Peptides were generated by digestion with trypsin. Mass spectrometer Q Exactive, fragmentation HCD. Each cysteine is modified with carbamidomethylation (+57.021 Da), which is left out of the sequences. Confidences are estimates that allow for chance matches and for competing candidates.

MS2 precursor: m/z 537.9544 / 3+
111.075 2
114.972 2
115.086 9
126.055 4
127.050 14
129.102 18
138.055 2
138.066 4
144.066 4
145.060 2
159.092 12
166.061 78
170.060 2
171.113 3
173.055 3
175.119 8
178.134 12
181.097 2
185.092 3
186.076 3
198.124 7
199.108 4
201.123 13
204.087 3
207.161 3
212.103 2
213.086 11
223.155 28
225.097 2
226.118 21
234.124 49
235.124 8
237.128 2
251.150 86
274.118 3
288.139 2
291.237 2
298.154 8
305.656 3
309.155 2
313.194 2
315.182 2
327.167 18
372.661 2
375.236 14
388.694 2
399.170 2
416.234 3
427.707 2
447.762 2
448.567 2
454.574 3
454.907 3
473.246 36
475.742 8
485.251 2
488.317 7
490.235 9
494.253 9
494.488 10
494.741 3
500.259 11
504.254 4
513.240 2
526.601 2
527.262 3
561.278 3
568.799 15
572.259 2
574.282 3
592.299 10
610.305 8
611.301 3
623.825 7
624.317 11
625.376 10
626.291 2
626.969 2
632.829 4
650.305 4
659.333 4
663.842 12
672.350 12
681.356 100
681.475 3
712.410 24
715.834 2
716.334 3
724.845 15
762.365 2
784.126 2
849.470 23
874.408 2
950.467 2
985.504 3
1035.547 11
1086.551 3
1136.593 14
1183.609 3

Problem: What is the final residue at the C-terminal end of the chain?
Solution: The residue is arginine (R).

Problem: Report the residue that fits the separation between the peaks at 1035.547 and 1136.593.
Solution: The difference is 101.046, which corresponds to threonine (T), residue mass 101.048.

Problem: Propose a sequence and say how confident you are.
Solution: IHPQTWHSHISLR - very high, 99%

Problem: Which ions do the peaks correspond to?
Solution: 159.092 (W immonium) | 175.119 (y1) | 198.124 (internal PQ-CO) | 201.123 (internal IS) | 223.155 (a2) | 225.097 (internal HS) | 226.118 (internal PQ) | 251.150 (b2) | 309.155 (internal PQT-H2O) | 313.194 (y5 2+) | 327.167 (internal PQT) | 375.236 (y3) | 416.234 (y7-H2O 2+) | 454.574 (y11 3+) | 454.907 (y11 3+ isotope) | 488.317 (y4) | 500.259 (y12 3+) | 568.799 (y9 2+) | 610.305 (b10-H2O 2+) | 623.825 (y10-H2O 2+) | 624.317 (y10-NH3 2+) | 625.376 (y5) | 632.829 (y10 2+) | 650.305 (internal PQTWH) | 672.350 (y11-H2O 2+) | 681.356 (y11 2+) | 712.410 (y6) | 849.470 (y7) | 1035.547 (y8) | 1136.593 (y9)